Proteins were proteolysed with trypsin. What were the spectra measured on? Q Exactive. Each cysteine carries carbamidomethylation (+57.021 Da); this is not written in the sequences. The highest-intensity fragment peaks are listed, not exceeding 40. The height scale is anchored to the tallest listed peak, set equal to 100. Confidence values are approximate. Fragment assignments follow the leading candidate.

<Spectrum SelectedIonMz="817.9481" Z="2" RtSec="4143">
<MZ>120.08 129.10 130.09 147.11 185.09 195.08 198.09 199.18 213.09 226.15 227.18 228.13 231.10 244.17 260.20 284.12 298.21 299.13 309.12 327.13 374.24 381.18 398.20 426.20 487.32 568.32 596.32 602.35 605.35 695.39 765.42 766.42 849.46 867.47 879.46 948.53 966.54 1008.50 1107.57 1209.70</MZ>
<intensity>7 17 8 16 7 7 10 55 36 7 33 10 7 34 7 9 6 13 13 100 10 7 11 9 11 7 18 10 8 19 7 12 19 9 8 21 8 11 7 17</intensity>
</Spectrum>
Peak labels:
- 147.11: y1 +K
- 244.17: y2 +P
- 1209.70: y11
- 605.35: y11(2+)
- 213.09: b2 +(+26)-EG
- 327.13: b3 +N
- 426.20: b4 +V
- 129.10: y1-18
- 130.09: y1-17
- 226.15: y2-18
- 195.08: b2-18
- 309.12: b3-18
- 185.09: a2
- 299.13: a3
- 398.20: a4
- 596.32: internal PFTLH
- 695.39: internal PFTLHV
- 120.08: immonium F
Top hit: (+26)-EGNVPFTLHVATVPK
Certainty: outside chance, 35%
Other candidates: none of these [favoured, 65%]
Neutral mass: 1633.882 Da